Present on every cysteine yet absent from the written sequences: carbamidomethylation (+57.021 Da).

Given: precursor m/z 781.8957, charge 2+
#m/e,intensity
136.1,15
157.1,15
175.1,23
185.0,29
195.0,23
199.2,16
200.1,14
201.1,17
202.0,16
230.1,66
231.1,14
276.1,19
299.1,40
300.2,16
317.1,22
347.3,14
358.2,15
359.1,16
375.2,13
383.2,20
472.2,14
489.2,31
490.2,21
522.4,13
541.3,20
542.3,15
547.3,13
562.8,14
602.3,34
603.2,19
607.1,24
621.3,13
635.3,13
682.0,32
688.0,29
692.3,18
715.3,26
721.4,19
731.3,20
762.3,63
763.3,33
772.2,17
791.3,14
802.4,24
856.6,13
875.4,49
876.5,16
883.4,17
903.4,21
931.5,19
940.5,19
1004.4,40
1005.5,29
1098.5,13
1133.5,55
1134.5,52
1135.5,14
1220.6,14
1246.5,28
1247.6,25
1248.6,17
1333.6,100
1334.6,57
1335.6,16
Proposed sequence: TQSLEELCINSIR, probability 99%
Error: -0.1 ppm
Explained intensity: 50%
Cleavages seen: 11 of 12
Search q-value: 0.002
Protein: Transketolase (Tery_0450, Q119B5)
Species: Trichodesmium erythraeum
Precursor neutral mass: 1561.777 Da
Fragment ions: 1333.6 [y11], 230.1 [b2], 762.3 [y6], 1334.6 [y11 iso1], 1133.5 [y9], 875.4 [y7], 1004.4 [y8], 299.1 [b3-H2O], 602.3 [y5], 763.3 [y6 iso1], 489.2 [y4], 1005.5 [y8 iso1], 1246.5 [y10], 1247.6 [y10 iso1], 175.1 [y1], 317.1 [b3], 731.3 [y12 2+], 876.5 [y7 iso1], 157.1 [y1-H2O], 358.2 [y3-NH3], 472.2 [y4-NH3], 375.2 [y3]

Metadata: Sample organism: Trichodesmium erythraeum IMS101. The sample: strain: IMS101. Digested with trypsin. Instrument = Orbitrap Fusion. Fragment m/z values are accurate only to about 0.5.